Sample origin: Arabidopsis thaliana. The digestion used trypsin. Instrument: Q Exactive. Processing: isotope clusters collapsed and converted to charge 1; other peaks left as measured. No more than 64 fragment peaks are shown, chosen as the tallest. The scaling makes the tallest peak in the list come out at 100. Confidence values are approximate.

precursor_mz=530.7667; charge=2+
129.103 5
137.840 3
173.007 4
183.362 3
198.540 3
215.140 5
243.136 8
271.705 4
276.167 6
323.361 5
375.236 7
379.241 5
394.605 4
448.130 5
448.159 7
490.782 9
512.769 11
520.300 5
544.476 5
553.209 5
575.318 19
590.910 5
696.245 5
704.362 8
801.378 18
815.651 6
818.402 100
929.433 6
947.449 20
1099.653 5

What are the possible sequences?
IENEEAVTR [firm, 99%]

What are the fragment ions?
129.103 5 unassigned
137.840 3 unassigned
173.007 4 unassigned
183.362 3 unassigned
198.540 3 unassigned
215.140 5 a2
243.136 8 b2
271.705 4 unassigned
276.167 6 y2
323.361 5 unassigned
375.236 7 y3
379.241 5 unassigned
394.605 4 unassigned
448.130 5 unassigned
448.159 7 unassigned
490.782 9 unassigned
512.769 11 unassigned
520.300 5 unassigned
544.476 5 unassigned
553.209 5 unassigned
575.318 19 y5
590.910 5 unassigned
696.245 5 unassigned
704.362 8 y6
801.378 18 y7-NH3
815.651 6 unassigned
818.402 100 y7
929.433 6 y8-H2O
947.449 20 y8
1099.653 5 unassigned

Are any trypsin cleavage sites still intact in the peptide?
Count: 0.

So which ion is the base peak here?
m/z 818.402 is identified as y7, representing the last 7 residues (NEEAVTR), charge 1+.

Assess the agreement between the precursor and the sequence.
The mass error is -0.8 ppm, as the calculated m/z is 530.7671.

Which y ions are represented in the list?
y2, y3, y5, y6, y7 and y8.